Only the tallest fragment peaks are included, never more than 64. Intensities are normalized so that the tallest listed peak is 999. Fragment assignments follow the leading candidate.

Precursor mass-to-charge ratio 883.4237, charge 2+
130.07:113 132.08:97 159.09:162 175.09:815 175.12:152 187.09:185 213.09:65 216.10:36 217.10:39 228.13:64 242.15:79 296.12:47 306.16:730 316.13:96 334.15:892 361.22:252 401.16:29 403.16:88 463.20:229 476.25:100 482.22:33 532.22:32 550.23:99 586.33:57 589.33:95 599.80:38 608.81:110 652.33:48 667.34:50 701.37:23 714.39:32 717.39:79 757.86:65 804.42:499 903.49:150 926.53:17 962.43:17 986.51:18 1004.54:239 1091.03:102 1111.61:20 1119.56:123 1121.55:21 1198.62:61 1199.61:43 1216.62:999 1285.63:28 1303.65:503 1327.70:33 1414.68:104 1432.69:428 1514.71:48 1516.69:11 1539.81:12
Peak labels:
y1+ +R 175.12
y3+ +SV 361.22
y4+ +D 476.25
y5+ +L 589.33
y6+ +Q 717.39
y7+ +S 804.42
y8+ +V 903.49
y9+ +T 1004.54
y10+ +D 1119.56
y11+ +P 1216.62
y11++ 608.81
y12+ +S 1303.65
y12++ 652.33
y13+ +E 1432.69
b2+ +FW 334.15
b3+ +E 463.20
b4+ +S 550.23
b8+ 962.43
y11-H2O++ 599.80
y12-H2O+ 1285.63
y13-H2O+ 1414.68
b4-H2O+ 532.22
a2+ 306.16
PD internal 213.09
QL internal 242.15
WE internal 316.13
SPDT internal 401.16
WES internal 403.16
immonium W 159.09
Putative peptide: FWESPDTVSQLDSVR (almost certain, 99%)
Calculated mass: 1764.8319 Da
Precursor error: +0.5 ppm
Backbone bonds with an ion: 12 of 14
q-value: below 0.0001
Organism: Mus musculus
Observed mass: 1764.833 Da
Order taken from the database: F1-W2, S13-V14

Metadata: The sample is from Mus musculus. Sample conditions: material: nuclear extract; extract: GFP-trap immunoprecipitate. Digestion: trypsin. The measurements used Q Exactive HF-X as the mass spectrometer and HCD for fragmentation.